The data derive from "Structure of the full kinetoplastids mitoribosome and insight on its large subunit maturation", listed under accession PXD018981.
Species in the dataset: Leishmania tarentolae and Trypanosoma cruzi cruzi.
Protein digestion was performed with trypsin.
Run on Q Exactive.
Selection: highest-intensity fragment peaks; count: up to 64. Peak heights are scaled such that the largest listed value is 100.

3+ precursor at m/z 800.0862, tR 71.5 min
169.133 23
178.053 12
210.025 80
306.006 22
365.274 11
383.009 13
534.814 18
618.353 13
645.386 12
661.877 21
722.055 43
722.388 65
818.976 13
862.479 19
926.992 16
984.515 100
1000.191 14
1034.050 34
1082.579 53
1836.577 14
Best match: YAPVDESSNISPSTKSPPPLRR
Confidence in the match: fairly confident, 90%
Modifications: none | Monoisotopic mass: 2397.2288 Da | Explained intensity: 63% | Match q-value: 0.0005 | Neutral mass: 2397.237 Da
Interpreted peaks: 618.353 -> y11++, 661.877 -> y12++, 722.055 -> y20+++, 722.388 -> y20+++ iso1, 818.976 -> y15++, 862.479 -> y16++, 926.992 -> y17++, 984.515 -> y18++, 1034.050 -> y19++, 1082.579 -> y20++